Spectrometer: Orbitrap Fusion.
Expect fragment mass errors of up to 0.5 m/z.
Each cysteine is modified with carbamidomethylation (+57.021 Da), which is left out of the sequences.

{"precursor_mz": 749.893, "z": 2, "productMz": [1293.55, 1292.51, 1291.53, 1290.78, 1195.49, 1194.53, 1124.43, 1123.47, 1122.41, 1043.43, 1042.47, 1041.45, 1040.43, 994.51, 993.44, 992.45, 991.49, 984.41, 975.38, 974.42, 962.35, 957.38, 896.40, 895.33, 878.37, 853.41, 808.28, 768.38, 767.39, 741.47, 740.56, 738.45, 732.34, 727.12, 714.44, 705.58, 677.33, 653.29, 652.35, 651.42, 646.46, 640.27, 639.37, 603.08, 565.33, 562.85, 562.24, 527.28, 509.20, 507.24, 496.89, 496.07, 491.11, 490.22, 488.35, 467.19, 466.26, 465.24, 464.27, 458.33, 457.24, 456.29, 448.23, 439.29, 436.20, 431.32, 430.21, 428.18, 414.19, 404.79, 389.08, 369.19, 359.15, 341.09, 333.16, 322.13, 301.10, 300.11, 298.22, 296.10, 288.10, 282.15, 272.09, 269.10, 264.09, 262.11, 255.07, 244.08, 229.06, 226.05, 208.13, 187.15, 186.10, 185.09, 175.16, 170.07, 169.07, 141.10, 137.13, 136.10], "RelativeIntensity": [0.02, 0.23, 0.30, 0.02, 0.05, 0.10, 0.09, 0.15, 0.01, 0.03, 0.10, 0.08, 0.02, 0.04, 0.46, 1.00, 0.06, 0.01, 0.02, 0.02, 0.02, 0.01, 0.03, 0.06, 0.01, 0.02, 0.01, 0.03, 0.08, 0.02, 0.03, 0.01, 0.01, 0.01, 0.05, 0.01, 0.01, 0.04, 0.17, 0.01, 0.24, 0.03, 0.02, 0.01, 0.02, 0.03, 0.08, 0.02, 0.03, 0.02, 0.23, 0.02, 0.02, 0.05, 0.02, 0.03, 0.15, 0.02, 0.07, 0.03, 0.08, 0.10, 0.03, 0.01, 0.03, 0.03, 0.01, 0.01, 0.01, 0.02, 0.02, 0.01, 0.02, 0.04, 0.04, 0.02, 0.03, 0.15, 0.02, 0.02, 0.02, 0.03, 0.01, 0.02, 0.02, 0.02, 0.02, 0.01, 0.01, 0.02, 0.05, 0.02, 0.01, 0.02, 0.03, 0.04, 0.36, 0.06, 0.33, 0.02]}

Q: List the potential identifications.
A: AK(+8.01)PAMPQDSVPSPR(+10.01)
Confidence: 99%

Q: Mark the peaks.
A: 185.09 = y1, 208.13 = b2, 264.09 = y2-H2O, 282.15 = y2, 359.15 = b4-NH3, 369.19 = y3, 466.26 = y4, 467.19 = y4 isotope, 490.22 = b5-NH3, 491.11 = b5-NH3 isotope, 496.89 = y9++, 507.24 = b5, 562.24 = y10++, 565.33 = y5, 646.46 = y12++, 652.35 = y6, 653.29 = y6 isotope, 767.39 = y7, 768.38 = y7 isotope, 895.33 = y8, 896.40 = y8 isotope, 974.42 = y9-H2O, 975.38 = y9-H2O isotope, 992.45 = y9, 993.44 = y9 isotope, 1123.47 = y10, 1124.43 = y10 isotope, 1194.53 = y11, 1195.49 = y11 isotope, 1291.53 = y12, 1292.51 = y12 isotope

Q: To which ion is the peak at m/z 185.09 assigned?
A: m/z 185.09 is labelled y1, which refers to the last residue (R), charge 1+.

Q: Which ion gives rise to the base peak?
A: The signal at m/z 992.45 corresponds to y9, namely the last 9 residues (PQDSVPSPR), charge 1+.